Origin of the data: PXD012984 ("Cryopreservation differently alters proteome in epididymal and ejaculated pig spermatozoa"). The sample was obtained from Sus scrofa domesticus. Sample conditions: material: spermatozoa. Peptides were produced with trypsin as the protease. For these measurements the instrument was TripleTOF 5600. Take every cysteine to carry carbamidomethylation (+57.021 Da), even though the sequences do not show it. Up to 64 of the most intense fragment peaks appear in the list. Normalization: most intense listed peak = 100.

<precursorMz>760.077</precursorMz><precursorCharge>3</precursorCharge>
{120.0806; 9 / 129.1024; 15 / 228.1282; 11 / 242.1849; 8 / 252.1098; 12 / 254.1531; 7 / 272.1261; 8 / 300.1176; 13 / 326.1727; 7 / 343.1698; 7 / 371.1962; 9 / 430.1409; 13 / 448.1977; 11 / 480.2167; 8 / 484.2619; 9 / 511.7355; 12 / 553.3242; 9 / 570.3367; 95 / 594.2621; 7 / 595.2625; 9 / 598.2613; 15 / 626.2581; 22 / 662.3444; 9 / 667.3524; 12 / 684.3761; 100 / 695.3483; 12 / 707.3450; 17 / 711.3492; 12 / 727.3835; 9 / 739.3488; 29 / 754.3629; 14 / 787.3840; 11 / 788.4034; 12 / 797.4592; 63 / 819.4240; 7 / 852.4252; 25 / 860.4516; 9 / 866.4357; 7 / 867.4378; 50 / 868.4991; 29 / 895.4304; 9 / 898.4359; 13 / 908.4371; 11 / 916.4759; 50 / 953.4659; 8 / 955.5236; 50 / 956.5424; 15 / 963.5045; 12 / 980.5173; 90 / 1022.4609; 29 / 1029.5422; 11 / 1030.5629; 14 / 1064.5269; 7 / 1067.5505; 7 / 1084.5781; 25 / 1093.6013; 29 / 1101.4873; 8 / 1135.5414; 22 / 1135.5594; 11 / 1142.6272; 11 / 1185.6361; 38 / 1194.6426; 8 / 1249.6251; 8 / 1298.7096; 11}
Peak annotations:
- 242.1849: b2+
- 343.1698: y3-NH3+
- 570.3367: y5+
- 626.2581: int PCDGPV
- 662.3444: b12++
- 667.3524: y6-NH3+
- 684.3761: y6+
- 797.4592: y7+
- 867.4378: b8+
- 868.4991: y8+
- 955.5236: y9+
- 963.5045: b9-NH3+
- 980.5173: b9+
- 1067.5505: y10-NH3+
- 1084.5781: y10+
- 1093.6013: b10+
- 1185.6361: y11+
- 1194.6426: b11+
- 1298.7096: y12+
Sequence: LKPCDGPVLITESALNPLANR
P(correct): 99%
Runners-up: none
Modified residues: only the fixed ones | Molecular formula: C99H168N28O31S | Calculated mass: 2277.2151 Da | Cleavages seen: 10 of 20 | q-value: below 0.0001 | Observed mass: 2277.209 Da